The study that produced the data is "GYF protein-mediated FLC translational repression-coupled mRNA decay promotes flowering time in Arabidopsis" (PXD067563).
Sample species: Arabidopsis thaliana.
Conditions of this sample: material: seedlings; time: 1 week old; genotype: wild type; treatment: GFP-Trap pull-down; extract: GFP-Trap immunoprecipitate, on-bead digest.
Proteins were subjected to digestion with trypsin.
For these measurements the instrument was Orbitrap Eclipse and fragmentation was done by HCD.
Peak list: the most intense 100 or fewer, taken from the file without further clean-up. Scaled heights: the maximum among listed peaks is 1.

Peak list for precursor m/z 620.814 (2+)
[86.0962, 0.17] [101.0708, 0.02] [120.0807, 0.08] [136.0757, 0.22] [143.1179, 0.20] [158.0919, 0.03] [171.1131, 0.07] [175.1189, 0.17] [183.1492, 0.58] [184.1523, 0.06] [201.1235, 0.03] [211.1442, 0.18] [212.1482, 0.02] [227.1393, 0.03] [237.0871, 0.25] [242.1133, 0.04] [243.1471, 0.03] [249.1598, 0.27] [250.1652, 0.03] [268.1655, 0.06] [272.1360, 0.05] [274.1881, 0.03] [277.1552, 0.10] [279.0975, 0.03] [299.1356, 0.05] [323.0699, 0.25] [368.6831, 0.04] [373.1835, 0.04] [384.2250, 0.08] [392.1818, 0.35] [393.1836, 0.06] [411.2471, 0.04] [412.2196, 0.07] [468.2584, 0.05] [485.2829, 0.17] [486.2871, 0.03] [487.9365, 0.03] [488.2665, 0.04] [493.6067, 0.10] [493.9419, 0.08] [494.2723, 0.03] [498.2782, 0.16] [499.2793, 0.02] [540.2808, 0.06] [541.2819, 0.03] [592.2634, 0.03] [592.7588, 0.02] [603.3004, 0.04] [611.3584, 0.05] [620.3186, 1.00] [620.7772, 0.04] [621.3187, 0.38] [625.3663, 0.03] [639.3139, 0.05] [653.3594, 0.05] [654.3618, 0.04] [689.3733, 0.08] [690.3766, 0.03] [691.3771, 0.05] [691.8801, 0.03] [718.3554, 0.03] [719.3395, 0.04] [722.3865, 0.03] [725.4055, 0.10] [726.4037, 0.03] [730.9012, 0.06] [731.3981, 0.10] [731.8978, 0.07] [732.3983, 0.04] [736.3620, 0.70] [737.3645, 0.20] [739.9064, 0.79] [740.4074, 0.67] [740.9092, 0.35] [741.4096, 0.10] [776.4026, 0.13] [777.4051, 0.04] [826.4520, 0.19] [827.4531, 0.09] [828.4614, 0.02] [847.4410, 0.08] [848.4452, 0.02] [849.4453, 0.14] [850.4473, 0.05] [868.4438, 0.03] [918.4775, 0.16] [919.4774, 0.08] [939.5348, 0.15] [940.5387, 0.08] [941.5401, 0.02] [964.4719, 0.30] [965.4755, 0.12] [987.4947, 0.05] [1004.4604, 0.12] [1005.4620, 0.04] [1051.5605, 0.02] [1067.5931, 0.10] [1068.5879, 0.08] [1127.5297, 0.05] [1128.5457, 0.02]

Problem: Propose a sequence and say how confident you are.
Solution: LYDLPSFTER, very strong

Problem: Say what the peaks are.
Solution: 175.1189 -> y(1), 639.3139 -> y(5), 736.3620 -> y(6), 368.6831 -> y(6)(2+), 849.4453 -> y(7), 964.4719 -> y(8), 1127.5297 -> y(9), 277.1552 -> b(2), 392.1818 -> b(3), 158.0919 -> y(1)-NH3, 718.3554 -> y(6)-H2O, 719.3395 -> y(6)-NH3, 249.1598 -> a(2), 86.0962 -> imm(L/I), 120.0807 -> imm(F), 136.0757 -> imm(Y), 250.1652 -> a(2) iso1, 393.1836 -> b(3) iso1, 737.3645 -> y(6) iso1, 850.4473 -> y(7) iso1, 965.4755 -> y(8) iso1
Apparently also in the isolation window: AVPIPGSGLQLTNISHVR (3+), giving 171.1131 -> b(2), 268.1655 -> b(3), 274.1881 -> y(2), 411.2471 -> y(3), 498.2782 -> y(4), 611.3584 -> y(5), 725.4055 -> y(6), 826.4520 -> y(7), 939.5348 -> y(8), 1067.5931 -> y(9)